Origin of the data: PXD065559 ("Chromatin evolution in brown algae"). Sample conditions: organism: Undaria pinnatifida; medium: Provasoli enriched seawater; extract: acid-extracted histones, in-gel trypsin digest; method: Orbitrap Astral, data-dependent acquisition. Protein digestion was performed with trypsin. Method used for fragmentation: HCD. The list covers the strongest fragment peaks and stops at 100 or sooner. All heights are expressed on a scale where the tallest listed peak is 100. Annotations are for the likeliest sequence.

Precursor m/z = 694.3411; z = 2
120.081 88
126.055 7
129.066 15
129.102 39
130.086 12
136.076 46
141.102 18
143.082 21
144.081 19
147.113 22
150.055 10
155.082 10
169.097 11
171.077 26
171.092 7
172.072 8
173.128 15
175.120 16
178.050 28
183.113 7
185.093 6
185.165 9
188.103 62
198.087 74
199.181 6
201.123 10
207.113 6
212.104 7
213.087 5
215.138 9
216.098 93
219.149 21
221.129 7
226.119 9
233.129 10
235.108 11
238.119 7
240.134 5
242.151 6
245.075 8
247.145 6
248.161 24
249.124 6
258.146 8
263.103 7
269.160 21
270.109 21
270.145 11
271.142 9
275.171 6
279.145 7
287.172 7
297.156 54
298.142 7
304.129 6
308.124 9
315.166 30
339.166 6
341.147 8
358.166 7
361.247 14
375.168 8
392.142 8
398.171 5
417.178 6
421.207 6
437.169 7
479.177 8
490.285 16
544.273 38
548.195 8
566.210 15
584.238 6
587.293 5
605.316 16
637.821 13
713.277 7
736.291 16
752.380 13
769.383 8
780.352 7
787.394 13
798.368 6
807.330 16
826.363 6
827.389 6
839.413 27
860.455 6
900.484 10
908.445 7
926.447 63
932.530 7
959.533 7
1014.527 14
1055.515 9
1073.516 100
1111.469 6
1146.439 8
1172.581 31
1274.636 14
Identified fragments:
mz,ion
120.081,Imm-F
129.102,y1-H2O
130.086,y1-NH3
147.113,y1
173.128,internal-TV-CO
183.113,internal-TV-H2O
188.103,a2
198.087,b2-H2O
201.123,internal-TV
207.113,internal-FS-CO
215.138,internal-IT
216.098,b2
219.149,internal-VF-CO
235.108,internal-FS
245.075,internal-DE
247.145,internal-VF
248.161,y2
263.103,internal-FD
287.172,a3
297.156,b3-H2O
298.142,b3-NH3
315.166,b3
361.247,y3
421.207,internal-VFSS
437.169,internal-SSFD
479.177,internal-SFDE
490.285,y4
605.316,y5
752.380,y6
839.413,y7
908.445,y8-H2O
926.447,y8
1073.516,y9
1172.581,y10
Peptide: NTVFSSFDEITK
Reliability: 0.99
Mods: none
Theoretical neutral mass: 1386.6667 Da
Error: +0.7 ppm
Protein match: Large ribosomal subunit protein uL2m (rpl2, A0A6B7IJE3)
Position in protein: 15-26
Neutral mass: 1386.668 Da
Residues the ladder does not order: N1-T2